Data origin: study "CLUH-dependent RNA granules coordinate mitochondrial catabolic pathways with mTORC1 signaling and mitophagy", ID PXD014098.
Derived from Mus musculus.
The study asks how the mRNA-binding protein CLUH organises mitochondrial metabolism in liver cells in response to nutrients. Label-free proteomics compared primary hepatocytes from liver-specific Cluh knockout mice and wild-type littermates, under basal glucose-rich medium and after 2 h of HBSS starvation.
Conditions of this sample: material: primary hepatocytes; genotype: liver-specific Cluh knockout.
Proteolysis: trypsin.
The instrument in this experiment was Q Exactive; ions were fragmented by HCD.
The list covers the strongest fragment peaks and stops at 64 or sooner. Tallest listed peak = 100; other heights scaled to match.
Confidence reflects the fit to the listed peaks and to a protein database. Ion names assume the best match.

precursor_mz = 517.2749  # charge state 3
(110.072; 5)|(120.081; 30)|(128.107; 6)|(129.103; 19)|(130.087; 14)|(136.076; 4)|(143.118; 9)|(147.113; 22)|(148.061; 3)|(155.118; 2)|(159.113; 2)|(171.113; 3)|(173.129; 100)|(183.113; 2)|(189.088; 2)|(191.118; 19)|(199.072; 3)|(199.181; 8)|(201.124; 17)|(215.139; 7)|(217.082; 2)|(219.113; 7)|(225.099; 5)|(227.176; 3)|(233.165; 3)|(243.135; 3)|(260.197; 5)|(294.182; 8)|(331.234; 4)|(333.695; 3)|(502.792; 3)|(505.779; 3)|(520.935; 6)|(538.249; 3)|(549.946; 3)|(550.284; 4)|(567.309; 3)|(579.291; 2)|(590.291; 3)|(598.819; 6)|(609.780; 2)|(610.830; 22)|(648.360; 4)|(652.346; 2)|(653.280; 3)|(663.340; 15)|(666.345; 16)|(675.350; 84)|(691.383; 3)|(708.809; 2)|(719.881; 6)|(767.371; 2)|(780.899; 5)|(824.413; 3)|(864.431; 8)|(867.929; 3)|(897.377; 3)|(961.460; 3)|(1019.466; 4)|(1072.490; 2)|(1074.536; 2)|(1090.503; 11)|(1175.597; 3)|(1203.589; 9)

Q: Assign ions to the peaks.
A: [(147.113, "y1"), (260.197, "y2"), (331.234, "y3"), (648.360, "y6"), (502.792, "y9²⁺"), (567.309, "y10²⁺"), (610.830, "y11²⁺"), (675.350, "y12²⁺"), (201.124, "b2"), (129.103, "y1-H2O"), (130.087, "y1-NH3"), (666.345, "y12-H2O²⁺"), (183.113, "b2-H2O"), (173.129, "a2"), (189.088, "int. TS"), (199.072, "int. ES-H2O"), (215.139, "int. IE-CO"), (217.082, "int. ES"), (243.135, "int. IE")]

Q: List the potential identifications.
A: {"SIESETVRTSEAIK": "99%"}

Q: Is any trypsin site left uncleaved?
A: 1 altogether: after R8.

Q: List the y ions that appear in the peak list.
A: y1, y2, y3, y6, y9, y10, y11 and y12.

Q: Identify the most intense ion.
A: m/z 173.129 = a2; the first 2 residues (SI), charge 1+, minus CO.